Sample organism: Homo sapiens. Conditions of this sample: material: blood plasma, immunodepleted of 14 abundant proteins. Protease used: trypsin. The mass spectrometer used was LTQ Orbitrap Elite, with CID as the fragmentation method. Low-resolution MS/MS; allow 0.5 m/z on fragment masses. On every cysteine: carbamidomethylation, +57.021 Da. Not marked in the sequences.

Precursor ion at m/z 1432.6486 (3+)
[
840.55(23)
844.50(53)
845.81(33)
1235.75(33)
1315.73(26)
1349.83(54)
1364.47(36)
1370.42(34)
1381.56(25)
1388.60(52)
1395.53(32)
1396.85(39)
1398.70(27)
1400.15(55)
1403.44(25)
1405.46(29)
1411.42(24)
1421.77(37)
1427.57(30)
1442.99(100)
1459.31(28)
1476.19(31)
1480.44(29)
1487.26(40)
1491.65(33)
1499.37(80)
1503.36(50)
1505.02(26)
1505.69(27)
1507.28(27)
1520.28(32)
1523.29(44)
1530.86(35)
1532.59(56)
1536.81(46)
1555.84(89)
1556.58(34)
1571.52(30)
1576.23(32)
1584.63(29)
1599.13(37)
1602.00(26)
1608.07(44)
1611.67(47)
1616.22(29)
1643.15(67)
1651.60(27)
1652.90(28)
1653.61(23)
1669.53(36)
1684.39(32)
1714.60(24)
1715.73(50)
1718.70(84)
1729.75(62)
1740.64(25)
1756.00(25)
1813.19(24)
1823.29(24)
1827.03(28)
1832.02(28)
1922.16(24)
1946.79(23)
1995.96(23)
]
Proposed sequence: AVYTCNEGYQLLGEIN(deam)YRECDTDGWTNDIPICEVVK (confidence 75%) / AVYTCNEGYQLLGEINYRECDTDGWTN(deam)DIPICEVVK (confidence 5%)
Positional isomers that this scan does not fully resolve.
Source protein: Complement factor H (CFH, P08603); Residues: 110-145; Species: Homo sapiens
Peak annotations (first sequence):
m/z 844.50: y7+
m/z 1235.75: y20++
m/z 1349.83: y22++
m/z 1442.99: y24++
m/z 1499.37: y25++
m/z 1505.02: b25++
m/z 1530.86: y13+
m/z 1555.84: y26++ or b26++
m/z 1729.75: y29++
m/z 1827.03: b16+
m/z 1832.02: b31++